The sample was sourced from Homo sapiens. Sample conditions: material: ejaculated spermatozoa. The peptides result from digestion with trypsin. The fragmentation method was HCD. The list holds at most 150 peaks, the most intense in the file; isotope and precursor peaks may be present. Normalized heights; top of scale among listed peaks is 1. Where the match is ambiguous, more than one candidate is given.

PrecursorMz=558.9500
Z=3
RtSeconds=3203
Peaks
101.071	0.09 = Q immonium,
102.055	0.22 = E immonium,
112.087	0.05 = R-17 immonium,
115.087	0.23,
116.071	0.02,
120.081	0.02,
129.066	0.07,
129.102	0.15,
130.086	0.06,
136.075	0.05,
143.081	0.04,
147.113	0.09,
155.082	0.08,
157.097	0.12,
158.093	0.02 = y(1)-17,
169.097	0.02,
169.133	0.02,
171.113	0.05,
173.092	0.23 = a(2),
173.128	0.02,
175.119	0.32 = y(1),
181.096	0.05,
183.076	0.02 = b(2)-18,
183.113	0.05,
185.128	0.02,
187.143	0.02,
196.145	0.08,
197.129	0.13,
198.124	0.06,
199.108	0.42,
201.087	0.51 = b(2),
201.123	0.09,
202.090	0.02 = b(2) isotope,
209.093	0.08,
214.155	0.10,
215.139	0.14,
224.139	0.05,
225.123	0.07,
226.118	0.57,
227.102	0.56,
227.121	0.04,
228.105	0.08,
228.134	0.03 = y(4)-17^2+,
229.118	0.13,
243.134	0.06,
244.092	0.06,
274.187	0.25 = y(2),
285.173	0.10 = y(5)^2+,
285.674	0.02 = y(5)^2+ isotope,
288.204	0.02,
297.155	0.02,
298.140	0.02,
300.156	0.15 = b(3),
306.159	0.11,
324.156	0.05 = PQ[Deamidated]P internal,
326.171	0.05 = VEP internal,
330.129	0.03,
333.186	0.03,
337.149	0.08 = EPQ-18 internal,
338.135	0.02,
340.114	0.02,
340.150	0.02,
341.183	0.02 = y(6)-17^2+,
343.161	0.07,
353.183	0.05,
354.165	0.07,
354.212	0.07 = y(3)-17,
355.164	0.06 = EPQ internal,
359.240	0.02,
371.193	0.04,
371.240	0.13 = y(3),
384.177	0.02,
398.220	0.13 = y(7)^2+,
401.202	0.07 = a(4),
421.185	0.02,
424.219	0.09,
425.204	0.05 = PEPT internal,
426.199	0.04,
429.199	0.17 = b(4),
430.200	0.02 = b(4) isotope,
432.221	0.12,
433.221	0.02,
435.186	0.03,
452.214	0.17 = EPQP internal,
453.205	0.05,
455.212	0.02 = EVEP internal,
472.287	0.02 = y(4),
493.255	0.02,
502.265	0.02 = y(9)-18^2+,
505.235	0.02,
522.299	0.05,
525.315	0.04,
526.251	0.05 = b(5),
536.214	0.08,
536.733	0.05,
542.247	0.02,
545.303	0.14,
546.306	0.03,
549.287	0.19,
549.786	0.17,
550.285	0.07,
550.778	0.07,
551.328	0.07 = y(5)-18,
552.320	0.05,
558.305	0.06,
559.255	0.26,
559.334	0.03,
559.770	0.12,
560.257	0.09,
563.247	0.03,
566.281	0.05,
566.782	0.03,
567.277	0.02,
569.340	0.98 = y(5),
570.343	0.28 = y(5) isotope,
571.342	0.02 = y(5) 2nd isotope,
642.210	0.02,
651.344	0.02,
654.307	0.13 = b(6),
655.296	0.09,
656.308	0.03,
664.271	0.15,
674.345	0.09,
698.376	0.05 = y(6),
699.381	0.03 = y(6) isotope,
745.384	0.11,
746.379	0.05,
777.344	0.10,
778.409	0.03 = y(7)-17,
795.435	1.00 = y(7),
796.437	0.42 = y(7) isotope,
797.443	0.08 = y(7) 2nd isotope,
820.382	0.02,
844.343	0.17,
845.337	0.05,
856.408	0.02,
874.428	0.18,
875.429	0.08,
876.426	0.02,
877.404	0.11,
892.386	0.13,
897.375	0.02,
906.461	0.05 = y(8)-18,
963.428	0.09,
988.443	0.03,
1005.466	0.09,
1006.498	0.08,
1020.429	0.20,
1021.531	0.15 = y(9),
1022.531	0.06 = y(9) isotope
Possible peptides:
#1 AEVEPQPQ[Deamidated]PEPTPVR - very strong
Modifications: deamidation on Q8
Chemical formula: C73H115N19O26
Intensity explained: 44%
Species: Homo sapiens
Precursor neutral mass: 1673.828 Da
Order taken from the database: A1-E2, P7-Q8